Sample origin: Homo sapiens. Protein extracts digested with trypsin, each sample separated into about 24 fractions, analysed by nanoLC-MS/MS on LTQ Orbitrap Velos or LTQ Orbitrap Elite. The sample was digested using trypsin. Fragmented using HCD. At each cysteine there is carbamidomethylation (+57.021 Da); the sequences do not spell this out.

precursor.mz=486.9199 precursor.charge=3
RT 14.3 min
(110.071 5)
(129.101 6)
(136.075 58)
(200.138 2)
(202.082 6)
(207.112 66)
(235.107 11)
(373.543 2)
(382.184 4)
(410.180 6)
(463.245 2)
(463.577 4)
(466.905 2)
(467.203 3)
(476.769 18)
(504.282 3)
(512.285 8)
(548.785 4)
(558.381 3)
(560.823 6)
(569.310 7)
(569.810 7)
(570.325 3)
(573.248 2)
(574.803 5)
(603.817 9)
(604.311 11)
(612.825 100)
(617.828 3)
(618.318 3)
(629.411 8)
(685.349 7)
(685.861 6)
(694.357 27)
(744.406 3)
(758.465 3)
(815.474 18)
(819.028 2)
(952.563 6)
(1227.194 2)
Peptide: AYSNAHGEAAARLK 99%
Organism: Homo sapiens
Residues the ladder does not order: G7-E8, A9-K14
Interpreted peaks: [(110.071, "Imm-H"), (129.101, "y1-H2O"), (136.075, "Imm-Y"), (200.138, "y3-NH3++"), (202.082, "internal-SN"), (207.112, "a2"), (235.107, "b2"), (410.180, "internal-SNAH"), (476.769, "y9++"), (512.285, "y10++"), (569.310, "y11++"), (569.810, "y11++ M+1"), (603.817, "y12-H2O++"), (604.311, "y12-NH3++"), (612.825, "y12++"), (629.411, "y6"), (685.349, "y13-H2O++"), (694.357, "y13++"), (815.474, "y8")]